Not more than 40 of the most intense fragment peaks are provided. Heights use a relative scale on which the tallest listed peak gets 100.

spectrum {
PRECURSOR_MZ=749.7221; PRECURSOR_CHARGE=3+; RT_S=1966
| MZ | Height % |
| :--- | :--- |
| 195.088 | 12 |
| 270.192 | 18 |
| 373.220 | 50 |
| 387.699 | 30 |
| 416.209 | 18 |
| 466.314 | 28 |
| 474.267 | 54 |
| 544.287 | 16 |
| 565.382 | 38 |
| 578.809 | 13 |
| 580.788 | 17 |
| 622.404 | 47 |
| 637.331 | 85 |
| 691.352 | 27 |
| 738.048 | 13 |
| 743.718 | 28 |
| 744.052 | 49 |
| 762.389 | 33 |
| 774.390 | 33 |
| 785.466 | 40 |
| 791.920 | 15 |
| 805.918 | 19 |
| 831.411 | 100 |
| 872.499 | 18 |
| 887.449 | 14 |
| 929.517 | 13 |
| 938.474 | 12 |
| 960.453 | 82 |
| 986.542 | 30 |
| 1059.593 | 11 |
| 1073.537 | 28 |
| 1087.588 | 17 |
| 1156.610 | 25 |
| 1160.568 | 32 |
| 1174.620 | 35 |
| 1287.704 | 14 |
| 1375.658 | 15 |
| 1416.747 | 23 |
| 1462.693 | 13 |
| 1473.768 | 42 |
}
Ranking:
* RIPVVGYSGGTSLEGHYTPTR, probability 99%
Theoretical neutral mass: 2246.1444 Da
Bond coverage: 16 of 20
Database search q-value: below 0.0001
Protein's organism: Chaetomium thermophilum
Measured neutral mass: 2246.144 Da
Order taken from the database: R1-I2, P3-V4, P19-R21
Annotation:
m/z 373.22: y3
m/z 474.27: y4
m/z 637.33: y5
m/z 774.39: y6
m/z 387.70: y6^2+
m/z 831.41: y7
m/z 416.21: y7^2+
m/z 960.45: y8
m/z 1073.54: y9
m/z 1160.57: y10
m/z 580.79: y10^2+
m/z 1375.66: y13
m/z 1462.69: y14
m/z 270.19: b2
m/z 466.31: b4
m/z 565.38: b5
m/z 622.40: b6
m/z 785.47: b7
m/z 872.50: b8
m/z 929.52: b9
m/z 986.54: b10
m/z 1087.59: b11
m/z 1174.62: b12
m/z 1287.70: b13
m/z 1416.75: b14
m/z 1473.77: b15
m/z 805.92: b16^2+
m/z 887.45: b17^2+
m/z 1156.61: b12-H2O
m/z 578.81: b12-H2O^2+
m/z 1059.59: a11
m/z 743.72: parent-H2O^3+
m/z 744.05: parent-NH3^3+
m/z 195.09: int GH

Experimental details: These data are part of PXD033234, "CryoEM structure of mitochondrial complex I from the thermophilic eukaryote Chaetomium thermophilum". Taxon: Thermochaetoides thermophila. Conditions of this sample: material: purified mitochondrial complex I. Protease for the digest: trypsin. The instrument was Orbitrap Fusion Lumos, and the fragmentation method was HCD.